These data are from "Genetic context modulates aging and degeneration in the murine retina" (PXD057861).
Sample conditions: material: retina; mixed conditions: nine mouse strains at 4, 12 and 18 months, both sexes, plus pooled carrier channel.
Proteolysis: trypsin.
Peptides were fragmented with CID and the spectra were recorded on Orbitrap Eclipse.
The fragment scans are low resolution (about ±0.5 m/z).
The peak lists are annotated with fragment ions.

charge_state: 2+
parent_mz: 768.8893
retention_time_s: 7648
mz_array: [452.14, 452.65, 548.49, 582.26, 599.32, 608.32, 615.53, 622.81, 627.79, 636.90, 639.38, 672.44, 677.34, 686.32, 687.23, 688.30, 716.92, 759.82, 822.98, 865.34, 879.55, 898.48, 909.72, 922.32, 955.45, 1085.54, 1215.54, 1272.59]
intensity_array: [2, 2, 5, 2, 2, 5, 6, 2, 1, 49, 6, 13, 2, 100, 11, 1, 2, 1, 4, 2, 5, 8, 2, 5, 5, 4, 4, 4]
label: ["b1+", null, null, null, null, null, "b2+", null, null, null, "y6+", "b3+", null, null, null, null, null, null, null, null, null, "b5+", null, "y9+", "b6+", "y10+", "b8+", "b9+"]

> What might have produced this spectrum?
(tmtpro)-FYGPEGPYGVF [high]

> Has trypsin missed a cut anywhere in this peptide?
Zero missed sites.

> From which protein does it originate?
Membrane-associated progesterone receptor component 1 (Pgrmc1, O55022), residues 106 to 116.

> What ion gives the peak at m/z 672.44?
The peak at m/z 672.44 is b3+: the first 3 residues (FYG), charge 1+.